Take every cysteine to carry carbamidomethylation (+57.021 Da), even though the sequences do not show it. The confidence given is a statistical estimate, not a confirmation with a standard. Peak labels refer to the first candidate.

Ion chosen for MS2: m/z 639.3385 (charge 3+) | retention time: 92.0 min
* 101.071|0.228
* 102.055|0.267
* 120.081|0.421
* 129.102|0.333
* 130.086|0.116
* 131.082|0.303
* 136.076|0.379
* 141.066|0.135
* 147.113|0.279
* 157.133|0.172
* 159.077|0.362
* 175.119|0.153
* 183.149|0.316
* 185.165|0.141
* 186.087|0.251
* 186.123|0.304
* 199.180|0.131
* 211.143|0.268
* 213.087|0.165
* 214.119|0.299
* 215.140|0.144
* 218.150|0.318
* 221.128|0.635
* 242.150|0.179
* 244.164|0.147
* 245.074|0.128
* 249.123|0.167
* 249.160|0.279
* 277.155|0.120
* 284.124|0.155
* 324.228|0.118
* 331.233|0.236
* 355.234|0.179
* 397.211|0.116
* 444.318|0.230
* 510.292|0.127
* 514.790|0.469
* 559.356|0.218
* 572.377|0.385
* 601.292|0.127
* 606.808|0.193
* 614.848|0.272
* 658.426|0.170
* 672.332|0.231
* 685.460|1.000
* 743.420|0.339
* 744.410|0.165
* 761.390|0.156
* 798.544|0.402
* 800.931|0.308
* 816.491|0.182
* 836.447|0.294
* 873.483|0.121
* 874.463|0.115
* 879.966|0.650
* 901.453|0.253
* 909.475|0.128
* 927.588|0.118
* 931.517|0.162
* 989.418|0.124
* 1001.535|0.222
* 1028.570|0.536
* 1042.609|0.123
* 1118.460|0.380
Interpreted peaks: 101.071 immonium Q, 102.055 immonium E, 129.102 y1-H2O, 130.086 y1-NH3, 131.082 a2, 141.066 b2-H2O, 147.113 y1, 159.077 b2, 218.150 y2, 331.233 y3, 355.234 internal ILQ, 444.318 y4, 572.377 y5, 601.292 b6, 672.332 b7, 685.460 y6, 798.544 y7, 927.588 y8, 989.418 b10, 1042.609 y9, 1118.460 b11
Proposed peptides:
1. GTGKEQASDDEILQILAK: very high
Formula: C81H138N22O31
Monoisotopic mass: 1914.9898 Da
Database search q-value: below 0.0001

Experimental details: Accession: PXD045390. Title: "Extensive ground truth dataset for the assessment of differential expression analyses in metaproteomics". Digestion: trypsin. Mass spectrometer Orbitrap Exploris 480, fragmentation HCD.